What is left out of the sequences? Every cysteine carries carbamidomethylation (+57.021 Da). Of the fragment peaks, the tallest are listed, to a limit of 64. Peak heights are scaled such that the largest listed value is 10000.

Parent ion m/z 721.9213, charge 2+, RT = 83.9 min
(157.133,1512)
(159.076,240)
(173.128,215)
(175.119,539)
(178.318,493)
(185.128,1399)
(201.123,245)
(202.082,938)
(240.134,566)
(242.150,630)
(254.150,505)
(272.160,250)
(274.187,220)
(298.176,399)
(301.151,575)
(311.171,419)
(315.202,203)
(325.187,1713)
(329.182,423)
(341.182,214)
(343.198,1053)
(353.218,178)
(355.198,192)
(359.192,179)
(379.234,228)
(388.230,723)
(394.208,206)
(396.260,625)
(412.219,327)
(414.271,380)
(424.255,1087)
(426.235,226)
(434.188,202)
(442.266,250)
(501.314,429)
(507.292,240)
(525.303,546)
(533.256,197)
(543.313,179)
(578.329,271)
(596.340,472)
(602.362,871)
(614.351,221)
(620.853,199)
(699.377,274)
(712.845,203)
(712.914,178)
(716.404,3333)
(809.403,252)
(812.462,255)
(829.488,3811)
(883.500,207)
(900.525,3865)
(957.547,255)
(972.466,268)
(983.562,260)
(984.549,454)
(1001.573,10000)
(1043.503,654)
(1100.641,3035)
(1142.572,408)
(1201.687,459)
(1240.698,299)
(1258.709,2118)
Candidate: ALGTVTALNTINVR
Match confidence: secure
Modified residues: none
Calculated monoisotopic mass: 1441.8253 Da
Mass error: +1.9 ppm
Order not fixed by the main ion series: A1-L2
Peaks accounted for:
(157.133,1512) = a2
(159.076,240) = internal-GT
(173.128,215) = internal-TV-CO
(175.119,539) = y1
(178.318,493) = unassigned
(185.128,1399) = b2
(201.123,245) = internal-TV
(202.082,938) = unassigned
(240.134,566) = unassigned
(242.150,630) = b3
(254.150,505) = internal-LGT-H2O
(272.160,250) = internal-LGT
(274.187,220) = y2
(298.176,399) = unassigned
(301.151,575) = unassigned
(311.171,419) = internal-LNT-H2O
(315.202,203) = a4
(325.187,1713) = b4-H2O
(329.182,423) = internal-LNT
(341.182,214) = unassigned
(343.198,1053) = b4
(353.218,178) = unassigned
(355.198,192) = unassigned
(359.192,179) = internal-GTVT
(379.234,228) = unassigned
(388.230,723) = y3
(394.208,206) = unassigned
(396.260,625) = unassigned
(412.219,327) = unassigned
(414.271,380) = a5
(424.255,1087) = b5-H2O
(426.235,226) = unassigned
(434.188,202) = unassigned
(442.266,250) = b5
(501.314,429) = y4
(507.292,240) = unassigned
(525.303,546) = b6-H2O
(533.256,197) = unassigned
(543.313,179) = b6
(578.329,271) = unassigned
(596.340,472) = b7-H2O
(602.362,871) = y5
(614.351,221) = b7
(620.853,199) = y12-H2O 2+
(699.377,274) = y6-NH3
(712.845,203) = unassigned
(712.914,178) = parent-H2O 2+
(716.404,3333) = y6
(809.403,252) = unassigned
(812.462,255) = y7-NH3
(829.488,3811) = y7
(883.500,207) = y8-NH3
(900.525,3865) = y8
(957.547,255) = unassigned
(972.466,268) = unassigned
(983.562,260) = y9-H2O
(984.549,454) = y9-NH3
(1001.573,10000) = y9
(1043.503,654) = unassigned
(1100.641,3035) = y10
(1142.572,408) = unassigned
(1201.687,459) = y11
(1240.698,299) = y12-H2O
(1258.709,2118) = y12

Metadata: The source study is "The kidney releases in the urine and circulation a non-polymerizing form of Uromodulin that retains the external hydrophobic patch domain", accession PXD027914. Sample conditions: organism: Homo sapiens; method: Orbitrap Fusion Lumos, trypsin digest, EThcD. The sample was digested using trypsin. MS2 fragmentation method: HCD.